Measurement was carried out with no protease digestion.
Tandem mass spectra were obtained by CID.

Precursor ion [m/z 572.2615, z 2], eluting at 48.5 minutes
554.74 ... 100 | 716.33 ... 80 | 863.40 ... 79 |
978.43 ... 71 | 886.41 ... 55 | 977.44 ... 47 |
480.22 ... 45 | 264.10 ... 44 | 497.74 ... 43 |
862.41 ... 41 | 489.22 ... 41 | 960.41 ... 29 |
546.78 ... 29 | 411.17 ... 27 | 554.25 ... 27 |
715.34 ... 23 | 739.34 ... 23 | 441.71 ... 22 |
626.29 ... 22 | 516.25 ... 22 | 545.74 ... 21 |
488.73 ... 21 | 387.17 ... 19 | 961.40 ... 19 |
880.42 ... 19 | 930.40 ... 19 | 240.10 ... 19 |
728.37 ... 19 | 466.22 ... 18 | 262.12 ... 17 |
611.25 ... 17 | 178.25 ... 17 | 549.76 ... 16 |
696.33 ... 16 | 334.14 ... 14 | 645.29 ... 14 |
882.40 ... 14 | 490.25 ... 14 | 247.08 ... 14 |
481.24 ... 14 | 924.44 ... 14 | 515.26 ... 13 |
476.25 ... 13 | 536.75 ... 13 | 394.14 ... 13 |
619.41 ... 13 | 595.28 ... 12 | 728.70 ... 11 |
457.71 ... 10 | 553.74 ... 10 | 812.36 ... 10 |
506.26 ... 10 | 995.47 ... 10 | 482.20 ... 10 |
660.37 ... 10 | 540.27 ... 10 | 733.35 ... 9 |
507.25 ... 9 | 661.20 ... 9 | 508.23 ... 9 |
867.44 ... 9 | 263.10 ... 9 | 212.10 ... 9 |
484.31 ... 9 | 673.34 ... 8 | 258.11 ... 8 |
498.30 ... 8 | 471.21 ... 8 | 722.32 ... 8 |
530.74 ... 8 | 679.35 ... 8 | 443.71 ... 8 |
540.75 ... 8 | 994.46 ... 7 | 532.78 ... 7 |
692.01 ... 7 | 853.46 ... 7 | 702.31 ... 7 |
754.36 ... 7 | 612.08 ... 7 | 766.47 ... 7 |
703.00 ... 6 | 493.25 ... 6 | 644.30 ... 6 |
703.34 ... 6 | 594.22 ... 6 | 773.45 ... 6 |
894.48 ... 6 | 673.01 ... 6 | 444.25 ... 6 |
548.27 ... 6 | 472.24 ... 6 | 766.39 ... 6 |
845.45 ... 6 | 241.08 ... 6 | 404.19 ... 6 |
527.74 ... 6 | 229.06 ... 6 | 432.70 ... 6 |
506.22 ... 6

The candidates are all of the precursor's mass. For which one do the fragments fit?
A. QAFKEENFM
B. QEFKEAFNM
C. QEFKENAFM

It's B: QEFKEAFNM.

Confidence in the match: confident
Fragment assignments: b6-NH3 = 716.33; b7-NH3 = 863.40; y7 = 886.41; b8-NH3 = 977.44; y2 = 264.10; b8²⁺ = 497.74; b7-H2O = 862.41; b8-NH3²⁺ = 489.22; y3 = 411.17; b6-H2O = 715.34; y6 = 739.34; b4-NH3 = 516.25; b8-H2O²⁺ = 488.73; b3-H2O = 387.17; b7 = 880.42; b2-H2O = 240.10; internal FN = 262.12; y5 = 611.25; b5-NH3 = 645.29; y2-NH3 = 247.08; b4-H2O = 515.26; y3-NH3 = 394.14; y4 = 482.20; b6 = 733.35; y8²⁺ = 508.23; b2 = 258.11; y6-NH3 = 722.32; y7²⁺ = 443.71; b8 = 994.46; b5-H2O = 644.30; y5-NH3 = 594.22; b2-NH3 = 241.08